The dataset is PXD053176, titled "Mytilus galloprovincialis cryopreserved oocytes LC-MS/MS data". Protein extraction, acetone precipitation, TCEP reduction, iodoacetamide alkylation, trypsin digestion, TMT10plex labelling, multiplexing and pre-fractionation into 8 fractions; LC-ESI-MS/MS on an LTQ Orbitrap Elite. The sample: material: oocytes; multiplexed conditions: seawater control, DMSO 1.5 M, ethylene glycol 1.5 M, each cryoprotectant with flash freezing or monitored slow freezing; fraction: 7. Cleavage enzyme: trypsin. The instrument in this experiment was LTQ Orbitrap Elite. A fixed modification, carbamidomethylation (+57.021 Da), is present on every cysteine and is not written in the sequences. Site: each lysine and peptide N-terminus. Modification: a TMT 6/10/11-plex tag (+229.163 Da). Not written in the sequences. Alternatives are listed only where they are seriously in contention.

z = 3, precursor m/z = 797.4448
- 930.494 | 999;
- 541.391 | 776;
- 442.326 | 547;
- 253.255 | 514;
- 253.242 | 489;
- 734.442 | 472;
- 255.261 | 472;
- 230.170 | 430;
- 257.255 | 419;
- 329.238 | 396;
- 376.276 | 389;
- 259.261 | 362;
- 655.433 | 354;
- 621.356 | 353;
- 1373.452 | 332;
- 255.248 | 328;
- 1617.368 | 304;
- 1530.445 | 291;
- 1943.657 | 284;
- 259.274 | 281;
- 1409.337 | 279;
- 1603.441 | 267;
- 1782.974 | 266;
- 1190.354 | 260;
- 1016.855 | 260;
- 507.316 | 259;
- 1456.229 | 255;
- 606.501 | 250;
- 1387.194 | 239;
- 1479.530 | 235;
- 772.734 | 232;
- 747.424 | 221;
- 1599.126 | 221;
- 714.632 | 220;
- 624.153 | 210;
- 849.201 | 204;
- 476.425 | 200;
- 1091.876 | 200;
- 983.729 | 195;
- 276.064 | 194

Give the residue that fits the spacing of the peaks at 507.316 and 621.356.
Spacing 114.040 -> asparagine (N), residue mass 114.043.

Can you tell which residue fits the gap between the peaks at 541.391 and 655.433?
gap=114.042; residue=asparagine (N); residue mass=114.043

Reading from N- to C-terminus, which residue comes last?
The residue is lysine (K).

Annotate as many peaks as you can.
* 376.276 = y1
* 507.316 = y2
* 621.356 = y3
* 734.442 = y4
* 329.238 = b1
* 442.326 = b2
* 541.391 = b3
* 655.433 = b4
* 930.494 = b6
* 230.170 = tag ion

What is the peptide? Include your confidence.
VLVNCDLSELGQVLNMK - 0.99

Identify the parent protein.
Ankyrin repeat-rich membrane spanning protein (MGAL_10B016393, A0A8B6CTD1), residues 1263 to 1279.

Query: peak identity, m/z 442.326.
The signal at m/z 442.326 corresponds to b2, namely the first 2 residues (VL), charge 1+.

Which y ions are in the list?
y1, y2, y3 and y4.

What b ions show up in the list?
b1, b2, b3, b4 and b6.